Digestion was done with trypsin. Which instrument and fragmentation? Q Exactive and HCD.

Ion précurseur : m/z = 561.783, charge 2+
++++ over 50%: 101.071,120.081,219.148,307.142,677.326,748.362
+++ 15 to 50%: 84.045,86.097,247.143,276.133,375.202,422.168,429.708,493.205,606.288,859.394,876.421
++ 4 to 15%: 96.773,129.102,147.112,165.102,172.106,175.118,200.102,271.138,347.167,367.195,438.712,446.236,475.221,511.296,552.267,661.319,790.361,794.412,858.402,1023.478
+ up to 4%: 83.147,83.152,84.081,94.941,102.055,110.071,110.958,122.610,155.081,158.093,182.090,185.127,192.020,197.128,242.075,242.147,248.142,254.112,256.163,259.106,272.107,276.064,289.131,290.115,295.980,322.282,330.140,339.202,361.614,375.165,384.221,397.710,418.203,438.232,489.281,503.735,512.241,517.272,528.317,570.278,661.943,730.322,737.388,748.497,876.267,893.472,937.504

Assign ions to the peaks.
y1 (147.11) | y2 (307.14) | y3 (422.17) | y4 (493.21) | y5 (606.29) | y6 (677.33) | y7 (748.36) | y8 (876.42) | y8^2+ (438.71) | y9 (1023.48) | y9^2+ (512.24) | b2 (247.14) | b3 (375.20) | b4 (446.24) | b5 (517.27) | y1-18 (129.10) | y2-18 (289.13) | y2-17 (290.12) | y8-18 (858.40) | y8-17 (859.39) | y8-18^2+ (429.71) | y9-17^2+ (503.74) | a2 (219.15) | a5 (489.28) | int(QA-28) (172.11) | int(AL) (185.13) | int(QA) (200.10) | int(AAL) (256.16) | int(QAA) (271.14) | int(DC(cam)) (276.06) | int(FQ) (276.13) | int(FQA) (347.17) | int(QAAL) (384.22) | imm Q-17 (84.05) | imm K-17 (84.08) | imm L/I (86.10) | imm Q (101.07) | imm F (120.08)

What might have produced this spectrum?
VFQAALADC(cam)K
How sure: 99%
Not ruled out: none